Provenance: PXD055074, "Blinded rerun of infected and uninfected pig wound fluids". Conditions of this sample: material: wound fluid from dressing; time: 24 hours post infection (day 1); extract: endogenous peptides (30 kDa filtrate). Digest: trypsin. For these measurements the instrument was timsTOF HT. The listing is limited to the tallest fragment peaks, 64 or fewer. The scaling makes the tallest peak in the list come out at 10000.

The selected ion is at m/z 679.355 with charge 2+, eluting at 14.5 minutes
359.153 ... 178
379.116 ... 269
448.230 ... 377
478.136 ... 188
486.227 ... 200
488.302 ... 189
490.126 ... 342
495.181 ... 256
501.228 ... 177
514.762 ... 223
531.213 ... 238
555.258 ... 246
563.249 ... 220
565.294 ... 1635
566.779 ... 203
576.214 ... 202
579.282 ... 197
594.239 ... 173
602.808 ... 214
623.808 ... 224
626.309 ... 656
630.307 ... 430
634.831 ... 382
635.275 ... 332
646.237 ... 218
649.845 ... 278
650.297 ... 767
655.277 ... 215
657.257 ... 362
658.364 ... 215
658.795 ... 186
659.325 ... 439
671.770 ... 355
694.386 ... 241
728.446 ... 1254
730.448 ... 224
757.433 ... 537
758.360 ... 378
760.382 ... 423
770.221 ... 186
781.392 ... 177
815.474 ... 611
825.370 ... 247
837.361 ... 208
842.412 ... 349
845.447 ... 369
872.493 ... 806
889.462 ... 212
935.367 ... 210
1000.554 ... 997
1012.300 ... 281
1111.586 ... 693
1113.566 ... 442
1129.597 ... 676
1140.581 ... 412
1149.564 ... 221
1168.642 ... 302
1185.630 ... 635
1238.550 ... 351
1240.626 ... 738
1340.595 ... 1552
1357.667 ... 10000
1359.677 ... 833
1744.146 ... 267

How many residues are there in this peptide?
The peptide is 12 residues long.

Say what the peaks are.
[(728.446, "y6"), (815.474, "y7"), (872.493, "y8"), (1000.554, "y9"), (1129.597, "y10"), (565.294, "y10++"), (486.227, "b4"), (1140.581, "b10"), (634.831, "b11++"), (1111.586, "y10-H2O"), (1240.626, "y11-H2O"), (626.309, "b11-NH3++")]

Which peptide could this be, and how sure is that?
VEEQGSQLRLQA
Match confidence: 99%

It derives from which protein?
Apolipoprotein E (APOE, P18650), residues 260 to 271; number of other genes with the same peptide: 3.

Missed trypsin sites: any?
The sequence shows 1: after R9.

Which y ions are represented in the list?
y6, y7, y8, y9 and y10.